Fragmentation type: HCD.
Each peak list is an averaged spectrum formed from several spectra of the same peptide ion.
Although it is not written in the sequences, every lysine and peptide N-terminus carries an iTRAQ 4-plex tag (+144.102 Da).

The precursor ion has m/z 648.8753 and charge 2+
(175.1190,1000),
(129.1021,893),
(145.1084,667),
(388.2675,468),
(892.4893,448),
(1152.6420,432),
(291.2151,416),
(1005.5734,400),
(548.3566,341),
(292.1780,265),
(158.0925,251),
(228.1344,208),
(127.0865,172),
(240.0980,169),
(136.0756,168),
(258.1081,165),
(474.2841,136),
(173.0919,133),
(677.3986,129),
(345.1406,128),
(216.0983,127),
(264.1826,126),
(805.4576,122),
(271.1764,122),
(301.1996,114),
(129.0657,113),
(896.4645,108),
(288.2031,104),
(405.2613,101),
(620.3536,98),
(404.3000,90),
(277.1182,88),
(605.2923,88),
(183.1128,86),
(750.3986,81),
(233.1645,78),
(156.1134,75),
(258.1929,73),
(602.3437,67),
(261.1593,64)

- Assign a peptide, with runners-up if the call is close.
  FLSQEFILR
Match probability: 99%

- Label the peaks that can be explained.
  {"145.1084": "cleaved tag", "158.0925": "y1-NH3", "175.1190": "y1", "216.0983": "internal-SQ", "233.1645": "internal-FI-CO", "240.0980": "internal-QE-H2O", "258.1081": "internal-QE", "261.1593": "internal-FI", "264.1826": "a1", "271.1764": "y2-NH3", "277.1182": "internal-EF", "288.2031": "y2", "292.1780": "b1", "345.1406": "internal-SQE", "405.2613": "b2", "474.2841": "b3-H2O", "548.3566": "y4", "602.3437": "b4-H2O", "620.3536": "b4", "677.3986": "y5", "805.4576": "y6", "892.4893": "y7", "896.4645": "b6", "1005.5734": "y8"}

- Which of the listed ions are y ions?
  y1, y2, y4, y5, y6, y7 and y8.

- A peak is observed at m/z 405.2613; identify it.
  The ion observed at m/z 405.2613 is b2. It represents the first 2 residues (FL), charge 1+.

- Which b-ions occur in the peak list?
  b1, b2, b4 and b6.